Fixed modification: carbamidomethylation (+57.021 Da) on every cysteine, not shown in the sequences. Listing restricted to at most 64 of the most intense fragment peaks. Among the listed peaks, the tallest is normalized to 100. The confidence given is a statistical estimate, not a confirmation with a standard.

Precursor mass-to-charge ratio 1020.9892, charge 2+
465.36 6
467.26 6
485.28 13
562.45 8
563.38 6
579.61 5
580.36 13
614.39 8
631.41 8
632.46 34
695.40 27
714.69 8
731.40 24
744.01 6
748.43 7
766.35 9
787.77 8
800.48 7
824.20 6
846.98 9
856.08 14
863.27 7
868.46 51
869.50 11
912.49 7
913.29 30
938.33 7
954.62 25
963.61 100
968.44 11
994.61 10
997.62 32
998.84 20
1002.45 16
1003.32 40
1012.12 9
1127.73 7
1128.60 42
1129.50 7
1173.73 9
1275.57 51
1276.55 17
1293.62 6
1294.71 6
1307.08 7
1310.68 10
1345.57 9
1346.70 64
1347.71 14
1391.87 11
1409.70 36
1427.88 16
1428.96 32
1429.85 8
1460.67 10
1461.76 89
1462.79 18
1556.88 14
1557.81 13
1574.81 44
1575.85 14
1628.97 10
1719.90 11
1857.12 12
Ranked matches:
* DTNK(+8.01)IDAFMEHVFYHR(+10.01), probability 99%
PTMs: a heavy SILAC label on K4 and a heavy SILAC label on R16 | Chemical formula: C79[13C]12H131N19[15N]6O26S | Mass error: -0.2 ppm | Intensity explained: 73% | Cleavages seen: 14 of 15 | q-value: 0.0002 | Source protein: Glucose-6-phosphate 1-dehydrogenase (zwf, A0A0H3KGM7)
Peak labels:
mz,ion
963.61,y15 2+
1461.76,y11
1346.70,y10
1275.57,y9
868.46,y6
1574.81,y12
1128.60,y8
1409.70,b12
632.46,y4
997.62,y7
913.29,y14 2+
695.40,b6
954.62,y15-H2O 2+
731.40,y5
1462.79,y11 M+1
1276.55,y9 M+1
1556.88,b13
1575.85,y12 M+1
1347.71,y10 M+1
856.08,y13 2+
580.36,b5
485.28,y3
1719.90,b14
869.50,y6 M+1
1310.68,b11
766.35,b7
1173.73,b10
1012.12,p-H2O 2+
846.98,y13-H2O 2+
614.39,y4-H2O
562.45,b5-H2O
748.43,b7-H2O
1129.50,y8 M+1
1293.62,b11-NH3

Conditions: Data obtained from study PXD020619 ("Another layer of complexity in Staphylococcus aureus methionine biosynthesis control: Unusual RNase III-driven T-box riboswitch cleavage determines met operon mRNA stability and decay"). Species of origin: Staphylococcus aureus subsp. aureus str. Newman. Experimental condition: strain: Newman; material: cells; medium: chemically defined medium without methionine; treatment: methionine addition after methionine deprivation; dose: 10 mM methionine. Proteins were cut into peptides with trypsin. Expect fragment mass errors of up to 0.5 m/z.